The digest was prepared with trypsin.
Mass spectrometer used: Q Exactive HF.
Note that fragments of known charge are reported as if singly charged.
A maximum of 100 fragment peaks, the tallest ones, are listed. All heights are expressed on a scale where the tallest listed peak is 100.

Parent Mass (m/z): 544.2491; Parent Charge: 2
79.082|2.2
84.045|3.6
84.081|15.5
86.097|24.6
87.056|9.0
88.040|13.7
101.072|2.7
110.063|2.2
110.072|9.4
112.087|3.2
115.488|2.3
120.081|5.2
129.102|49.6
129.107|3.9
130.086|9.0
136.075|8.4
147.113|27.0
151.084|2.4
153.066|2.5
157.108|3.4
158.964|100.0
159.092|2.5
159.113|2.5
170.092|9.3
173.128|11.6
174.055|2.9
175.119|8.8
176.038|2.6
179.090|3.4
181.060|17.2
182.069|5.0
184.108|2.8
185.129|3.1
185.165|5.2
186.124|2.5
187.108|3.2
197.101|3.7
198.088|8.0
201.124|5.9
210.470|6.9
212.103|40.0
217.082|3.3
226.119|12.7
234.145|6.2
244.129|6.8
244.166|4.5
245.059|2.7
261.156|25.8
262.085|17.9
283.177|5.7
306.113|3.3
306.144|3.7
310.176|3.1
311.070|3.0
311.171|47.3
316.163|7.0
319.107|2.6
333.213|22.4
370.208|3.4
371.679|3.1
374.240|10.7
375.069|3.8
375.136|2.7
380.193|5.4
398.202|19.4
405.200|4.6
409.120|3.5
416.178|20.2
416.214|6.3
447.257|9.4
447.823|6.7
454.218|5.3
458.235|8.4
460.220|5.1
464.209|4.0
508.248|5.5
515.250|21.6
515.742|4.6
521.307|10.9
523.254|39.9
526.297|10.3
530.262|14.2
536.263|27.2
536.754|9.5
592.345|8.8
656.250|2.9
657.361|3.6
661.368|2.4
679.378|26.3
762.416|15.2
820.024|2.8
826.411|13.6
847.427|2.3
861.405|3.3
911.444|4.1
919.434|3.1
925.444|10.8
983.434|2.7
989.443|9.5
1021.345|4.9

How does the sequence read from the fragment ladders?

Taking the precursor at m/z 544.2491 with its charge of 2+, we get a neutral mass of 1086.484 Da.

The y-ion series, read from the C-terminus, with a start of 19.018 (water plus a proton):
y1 147.113: +128.095 = K
y2 261.156: +114.043 = N
y3 374.240: +113.084 = L/I
y4 521.307: +147.067 = F
y5 592.345: +71.038 = A
y6 679.378: +87.033 = S
y7 826.411: +147.033 = M(+15.99)
Between the last y ion and the whole peptide (MH+): 261.08 = tentatively M(+15.99) + N, order unknown

From the N-terminus, the b series, with one proton (1.007) as its origin:
b2 262.085: +261.078 = tentatively M(+15.99) + N, order unknown
b3 409.120: +147.035 = M(+15.99)

That gives [gap 261.078]M[Oxidation]SAFLNK; these steps do not settle the rest. L is written for L/I.

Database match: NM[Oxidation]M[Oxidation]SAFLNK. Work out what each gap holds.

261.078: NM[Oxidation], 261.078 by calculation
Peptide mass: 1086.484 Da (calculated).

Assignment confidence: firm, 99%
Matched peaks: 84.081 -> imm. K-NH3, 86.097 -> imm. L/I, 87.056 -> a1, 120.081 -> imm. F, 129.102 -> y1-H2O, 130.086 -> y1-NH3, 147.113 -> y1, 198.088 -> b2-CH4SO, 244.129 -> y2-NH3, 245.059 -> b2-NH3, 261.156 -> y2, 262.085 -> b2, 306.113 -> int(M[Oxidation]SA), 306.144 -> int(SAF), 374.240 -> y3, 405.200 -> y7-NH3++, 409.120 -> b3, 521.307 -> y4, 592.345 -> y5, 661.368 -> y6-H2O, 679.378 -> y6, 762.416 -> y7-CH4SO, 826.411 -> y7